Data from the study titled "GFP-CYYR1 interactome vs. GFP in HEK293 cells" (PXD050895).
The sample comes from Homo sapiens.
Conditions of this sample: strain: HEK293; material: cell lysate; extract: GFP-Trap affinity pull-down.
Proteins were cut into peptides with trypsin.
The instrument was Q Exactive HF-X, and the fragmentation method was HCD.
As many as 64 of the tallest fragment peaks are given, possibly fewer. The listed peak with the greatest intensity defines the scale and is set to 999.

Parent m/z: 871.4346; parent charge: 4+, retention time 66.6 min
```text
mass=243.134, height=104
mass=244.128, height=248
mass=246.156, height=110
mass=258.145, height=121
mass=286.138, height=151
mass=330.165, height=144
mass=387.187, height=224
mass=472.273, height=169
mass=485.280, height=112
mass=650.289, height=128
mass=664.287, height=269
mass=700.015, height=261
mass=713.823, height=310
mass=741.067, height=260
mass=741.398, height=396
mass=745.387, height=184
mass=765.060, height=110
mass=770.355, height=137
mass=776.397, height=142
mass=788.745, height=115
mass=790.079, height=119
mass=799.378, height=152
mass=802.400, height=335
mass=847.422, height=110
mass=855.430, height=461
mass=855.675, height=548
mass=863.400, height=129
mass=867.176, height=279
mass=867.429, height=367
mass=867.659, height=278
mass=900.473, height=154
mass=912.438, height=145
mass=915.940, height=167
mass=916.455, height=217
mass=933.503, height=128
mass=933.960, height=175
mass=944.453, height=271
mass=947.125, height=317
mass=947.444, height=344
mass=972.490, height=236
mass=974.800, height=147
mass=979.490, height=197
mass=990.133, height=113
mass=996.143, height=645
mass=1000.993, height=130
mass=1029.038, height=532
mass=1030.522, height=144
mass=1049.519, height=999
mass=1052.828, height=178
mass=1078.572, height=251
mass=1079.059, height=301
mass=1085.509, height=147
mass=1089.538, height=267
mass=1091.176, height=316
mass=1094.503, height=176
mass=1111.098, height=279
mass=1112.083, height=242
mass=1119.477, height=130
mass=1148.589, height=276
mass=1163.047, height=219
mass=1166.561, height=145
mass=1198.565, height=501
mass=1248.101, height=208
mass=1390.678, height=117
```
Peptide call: KGEREEM[Oxidation]QDAHVILNDITEECRPPSSLITR, 60%
What each peak is:
y16(2+): 915.940
y17(2+): 972.490
y18(2+): 1029.038
y19(2+): 1078.572
y20(3+): 765.060
y21(3+): 788.745
b9: 1119.477
b11(2+): 664.287
b12(2+): 713.823
b13(2+): 770.355
parent-CH4SO(4+): 855.430
parent-NH3(4+): 867.176
parent-CH4SO(4+) M+1: 855.675
parent-NH3(4+) M+1: 867.429